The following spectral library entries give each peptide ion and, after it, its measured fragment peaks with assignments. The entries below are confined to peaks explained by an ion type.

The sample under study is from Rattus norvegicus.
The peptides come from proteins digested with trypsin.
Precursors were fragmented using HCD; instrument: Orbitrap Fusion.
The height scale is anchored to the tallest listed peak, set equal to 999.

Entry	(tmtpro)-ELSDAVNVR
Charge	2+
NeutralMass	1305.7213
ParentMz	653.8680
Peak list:
143.118 (20) int AV-28,
157.108 (20) y_1-18,
158.092 (78) y_1-17,
171.113 (32) int AV,
175.119 (325) y_1,
186.124 (73) int VN-28,
214.119 (88) int VN,
257.161 (45) y_2-17,
274.103 (28) int SDA,
274.187 (69) y_2,
285.156 (75) int AVN,
305.214 (86) cleaved tag,
371.203 (133) y_3-17,
373.172 (20) int SDAV,
384.224 (19) int AVNV,
388.230 (34) y_3,
406.262 (51) a_1,
434.257 (192) b_1,
487.299 (39) y_4,
541.308 (27) y_5-17,
547.341 (66) b_2,
558.336 (999) y_5,
634.372 (27) b_3,
656.337 (23) y_6-17,
673.362 (30) y_6,
749.400 (331) b_4,
760.394 (30) y_7,
820.438 (220) b_5,
873.479 (163) y_8,
919.505 (62) b_6,
1033.548 (38) b_7
Probability correct: 0.99

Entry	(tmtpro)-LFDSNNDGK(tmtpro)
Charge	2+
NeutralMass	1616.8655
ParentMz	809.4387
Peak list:
305.214 (779) cleaved tag,
390.303 (514) a_1,
418.298 (776) b_1,
451.320 (273) y_1,
508.341 (999) y_2,
537.371 (79) a_2,
565.367 (216) b_2,
623.368 (136) y_3,
652.395 (45) a_3,
680.394 (536) b_3,
720.380 (37) y_4-17,
737.411 (106) y_4,
767.425 (62) b_4,
834.422 (36) y_5-17,
851.455 (64) y_5,
881.468 (87) b_5,
921.457 (31) y_6-17,
938.486 (236) y_6,
995.513 (69) b_6,
1053.513 (59) y_7,
1110.539 (210) b_7,
1167.550 (42) b_8,
1200.579 (68) y_8
Probability correct: 0.99